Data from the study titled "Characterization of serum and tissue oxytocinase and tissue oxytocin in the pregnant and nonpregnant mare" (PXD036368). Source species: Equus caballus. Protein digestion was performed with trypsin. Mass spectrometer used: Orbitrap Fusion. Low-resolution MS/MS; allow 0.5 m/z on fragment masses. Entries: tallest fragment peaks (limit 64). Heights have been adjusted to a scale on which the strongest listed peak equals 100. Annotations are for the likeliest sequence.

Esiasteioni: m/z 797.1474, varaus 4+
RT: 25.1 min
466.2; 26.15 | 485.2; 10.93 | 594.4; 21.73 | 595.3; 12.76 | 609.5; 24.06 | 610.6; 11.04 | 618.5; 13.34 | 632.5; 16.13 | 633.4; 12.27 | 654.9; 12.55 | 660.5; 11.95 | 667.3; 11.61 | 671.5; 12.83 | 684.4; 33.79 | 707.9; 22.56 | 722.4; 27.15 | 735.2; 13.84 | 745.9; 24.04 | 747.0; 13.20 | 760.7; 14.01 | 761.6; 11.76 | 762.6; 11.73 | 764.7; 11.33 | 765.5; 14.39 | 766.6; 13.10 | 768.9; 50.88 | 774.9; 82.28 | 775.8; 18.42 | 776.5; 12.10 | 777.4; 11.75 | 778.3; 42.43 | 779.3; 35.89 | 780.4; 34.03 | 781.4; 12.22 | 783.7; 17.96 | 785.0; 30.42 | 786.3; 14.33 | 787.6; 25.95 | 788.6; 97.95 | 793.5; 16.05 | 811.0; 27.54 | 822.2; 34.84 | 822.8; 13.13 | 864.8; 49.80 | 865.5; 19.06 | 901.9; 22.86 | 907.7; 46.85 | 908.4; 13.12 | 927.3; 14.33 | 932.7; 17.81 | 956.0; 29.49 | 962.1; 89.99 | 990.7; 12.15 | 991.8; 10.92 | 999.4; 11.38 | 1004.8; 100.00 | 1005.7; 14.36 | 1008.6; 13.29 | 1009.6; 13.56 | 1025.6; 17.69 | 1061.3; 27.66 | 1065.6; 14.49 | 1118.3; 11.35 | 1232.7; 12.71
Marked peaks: 466.2 y3 +YQR, 594.4 y4 +Q, 722.4 y5 +Q, 793.5 y6 +A, 1065.6 y9 +NSA, 783.7 y15++, 865.5 b9, 811.0 b15++, 932.7 b18++ +SGV, 1025.6 b20++ +DA, 684.4 b20+++, 1061.3 b21++ +A, 1118.3 b22++ +N, 822.2 b25+++ +SAA, 864.8 b26+++ +Q, 907.7 b27+++ +Q, 1232.7 b25++ or b12-H2O
Best match: RQGGQAGPLQKEELQSGVDAANSAAQQYQR - 99%
Modified residues: none; Formula: C131H213N45O48; Precursor error: -0.1 ppm; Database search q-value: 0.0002; Organism: Equus caballus; Residues whose order the peaks leave open: R1-L9, Q10-Q15, S16-V18, D19-A20, S23-A24, Y28-R30